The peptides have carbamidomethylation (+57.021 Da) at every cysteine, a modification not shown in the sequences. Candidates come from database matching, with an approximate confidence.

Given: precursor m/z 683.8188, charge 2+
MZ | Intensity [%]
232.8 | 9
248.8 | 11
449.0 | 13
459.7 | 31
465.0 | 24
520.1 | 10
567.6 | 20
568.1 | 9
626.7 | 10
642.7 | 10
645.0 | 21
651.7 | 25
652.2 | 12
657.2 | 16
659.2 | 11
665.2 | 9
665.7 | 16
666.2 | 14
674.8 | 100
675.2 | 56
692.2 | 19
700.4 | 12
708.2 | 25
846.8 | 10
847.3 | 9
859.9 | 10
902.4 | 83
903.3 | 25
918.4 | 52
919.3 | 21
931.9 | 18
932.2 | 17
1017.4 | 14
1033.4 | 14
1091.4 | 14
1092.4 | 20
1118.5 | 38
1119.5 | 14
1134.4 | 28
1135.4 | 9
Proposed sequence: TMTDPLGDM[Oxidation]LTR, toss-up, 55%; or TM[Oxidation]TDPLGDMLTR, toss-up, 40%
Protein match: Small ribosomal subunit protein uS8 (rpsH, B5ZYU9); Residues: 2-13
What each peak is under the best match:
ion	m/z
y6+	708.2
y8+	918.4
y8++	459.7
y9+	1033.4
y10+	1134.4
y10++	567.6
b4+	449.0
b6+	659.2
b10+	1091.4
precursor-H2O++	674.8
y8+ iso1	919.3
y10+ iso1	1135.4

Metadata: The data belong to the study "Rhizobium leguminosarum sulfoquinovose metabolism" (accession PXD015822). Sample: Rhizobium cf. leguminosarum. The study examines how Rhizobium leguminosarum metabolises sulfoquinovose by comparing whole-cell proteomes of cultures grown with and without sulfoquinovose. Five biological replicates per growth condition were analysed by label-free quantification. The sample: material: whole cell lysate; treatment: sulfoquinovose. The digest was prepared with trypsin. The peptide ions were fragmented by CID; the mass spectrometer was LTQ Orbitrap Elite. The fragment scans are low resolution (about ±0.5 m/z).